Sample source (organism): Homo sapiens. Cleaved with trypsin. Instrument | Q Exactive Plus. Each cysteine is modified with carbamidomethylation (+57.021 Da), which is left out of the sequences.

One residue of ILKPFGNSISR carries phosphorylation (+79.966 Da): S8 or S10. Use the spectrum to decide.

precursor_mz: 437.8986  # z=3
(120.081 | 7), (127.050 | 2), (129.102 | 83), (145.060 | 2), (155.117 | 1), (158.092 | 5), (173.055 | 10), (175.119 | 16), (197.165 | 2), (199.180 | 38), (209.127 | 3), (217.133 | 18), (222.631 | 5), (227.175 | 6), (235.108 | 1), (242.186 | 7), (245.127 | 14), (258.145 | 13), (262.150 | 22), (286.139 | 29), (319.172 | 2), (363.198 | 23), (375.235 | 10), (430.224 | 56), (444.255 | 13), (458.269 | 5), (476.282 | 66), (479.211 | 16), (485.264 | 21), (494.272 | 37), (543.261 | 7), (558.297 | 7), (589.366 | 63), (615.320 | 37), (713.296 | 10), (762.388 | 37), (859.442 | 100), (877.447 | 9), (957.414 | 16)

ILKPFGNS[+79.9663]ISR, with S8 as the site. Compatible with y2 at 262.150 and y3 at 375.235: S8. Not compatible: S10.

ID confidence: very high
Peak identities: 175.119 -> y1 +R, 262.150 -> y2 +S, 375.235 -> y3 +I, 713.296 -> y6 +GNS[+79.9663], 957.414 -> y8 +PF, 479.211 -> y8++, 543.261 -> y9++ +K, 227.175 -> b2 +IL, 158.092 -> y1-NH3, 245.127 -> y2-NH3, 444.255 -> y4-H3PO4, 222.631 -> y4-H3PO4++, 558.297 -> y5-H3PO4, 615.320 -> y6-H3PO4, 762.388 -> y7-H3PO4, 859.442 -> y8-H3PO4, 430.224 -> y8-H3PO4++, 494.272 -> y9-H3PO4++, 199.180 -> a2, 242.186 -> int LK, 120.081 -> F immonium